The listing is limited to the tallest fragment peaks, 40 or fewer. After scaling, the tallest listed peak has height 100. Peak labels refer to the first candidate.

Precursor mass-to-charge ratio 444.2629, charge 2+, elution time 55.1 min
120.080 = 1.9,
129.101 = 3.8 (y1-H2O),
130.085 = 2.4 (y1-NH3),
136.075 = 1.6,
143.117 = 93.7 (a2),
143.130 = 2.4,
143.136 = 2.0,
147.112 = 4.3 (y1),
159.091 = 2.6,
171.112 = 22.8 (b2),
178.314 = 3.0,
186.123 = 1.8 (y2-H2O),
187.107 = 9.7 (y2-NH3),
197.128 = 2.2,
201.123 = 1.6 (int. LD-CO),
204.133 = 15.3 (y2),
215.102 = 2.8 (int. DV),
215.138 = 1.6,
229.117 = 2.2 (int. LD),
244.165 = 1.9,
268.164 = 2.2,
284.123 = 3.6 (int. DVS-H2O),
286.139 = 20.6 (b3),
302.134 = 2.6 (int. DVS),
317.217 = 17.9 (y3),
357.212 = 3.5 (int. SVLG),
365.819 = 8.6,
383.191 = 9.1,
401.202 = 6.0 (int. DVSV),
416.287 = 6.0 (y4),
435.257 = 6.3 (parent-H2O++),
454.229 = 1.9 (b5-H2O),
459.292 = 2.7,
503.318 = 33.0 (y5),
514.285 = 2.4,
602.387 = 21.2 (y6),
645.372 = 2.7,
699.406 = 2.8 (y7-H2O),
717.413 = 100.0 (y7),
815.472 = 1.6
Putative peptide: GLDVSVLGK
Estimated probability: 0.99
Elemental formula: C39H70N10O13
Order taken from the database: G1-L2

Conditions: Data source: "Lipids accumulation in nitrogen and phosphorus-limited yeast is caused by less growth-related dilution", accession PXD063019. The study covers Yarrowia lipolytica and Rhodotorula toruloides. The enzyme used for digestion was trypsin. The fragments were produced by HCD.